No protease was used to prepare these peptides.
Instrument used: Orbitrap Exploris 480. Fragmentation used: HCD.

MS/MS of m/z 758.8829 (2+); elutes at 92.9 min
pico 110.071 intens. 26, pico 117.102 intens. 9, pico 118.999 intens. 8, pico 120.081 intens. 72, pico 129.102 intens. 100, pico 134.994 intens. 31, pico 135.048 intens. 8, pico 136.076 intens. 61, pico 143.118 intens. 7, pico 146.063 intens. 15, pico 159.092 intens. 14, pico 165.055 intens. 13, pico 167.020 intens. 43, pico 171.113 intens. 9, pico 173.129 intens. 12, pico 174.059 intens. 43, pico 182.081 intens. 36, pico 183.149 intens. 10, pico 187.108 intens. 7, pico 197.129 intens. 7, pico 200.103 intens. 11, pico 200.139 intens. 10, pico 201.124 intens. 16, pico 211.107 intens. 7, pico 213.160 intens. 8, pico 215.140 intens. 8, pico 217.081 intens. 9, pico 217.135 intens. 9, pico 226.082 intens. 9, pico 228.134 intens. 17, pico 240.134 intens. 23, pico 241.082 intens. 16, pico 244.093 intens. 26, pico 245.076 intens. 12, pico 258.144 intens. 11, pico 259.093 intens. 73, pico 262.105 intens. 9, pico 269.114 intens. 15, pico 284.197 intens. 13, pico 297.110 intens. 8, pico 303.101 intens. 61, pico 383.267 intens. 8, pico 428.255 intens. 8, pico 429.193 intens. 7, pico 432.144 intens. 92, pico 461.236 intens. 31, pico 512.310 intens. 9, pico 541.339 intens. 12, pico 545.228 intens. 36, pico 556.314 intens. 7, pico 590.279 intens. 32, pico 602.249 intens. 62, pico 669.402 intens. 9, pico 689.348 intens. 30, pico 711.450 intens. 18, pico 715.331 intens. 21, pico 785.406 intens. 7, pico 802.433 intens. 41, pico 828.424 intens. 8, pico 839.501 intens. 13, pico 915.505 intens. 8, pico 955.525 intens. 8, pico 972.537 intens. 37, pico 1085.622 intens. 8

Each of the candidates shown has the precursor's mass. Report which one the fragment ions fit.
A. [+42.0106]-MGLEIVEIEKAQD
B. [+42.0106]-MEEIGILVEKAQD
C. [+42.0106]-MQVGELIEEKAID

(B)

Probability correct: 99%
Peak identities: 432.144 b3 | 259.093 int EE | 602.249 b5 | 303.101 b2 | 174.059 b1 | 802.433 y7 | 972.537 y9 | 545.228 b4 | 590.279 y5 | 461.236 y4 | 689.348 y6 | 244.093 y2-18 | 240.134 int EK-18 | 715.331 b6 | 241.082 int EE-18 | 146.063 a1 | 284.197 int IGI | 245.076 y2-17 | 200.103 int AQ | 258.144 int EK | 200.139 int KA | 171.113 int IG | 262.105 y2 | 1085.622 y10 | 213.160 int LV | 828.424 b7 | 383.267 int GILV | 143.118 int IG-28 | 785.406 y7-17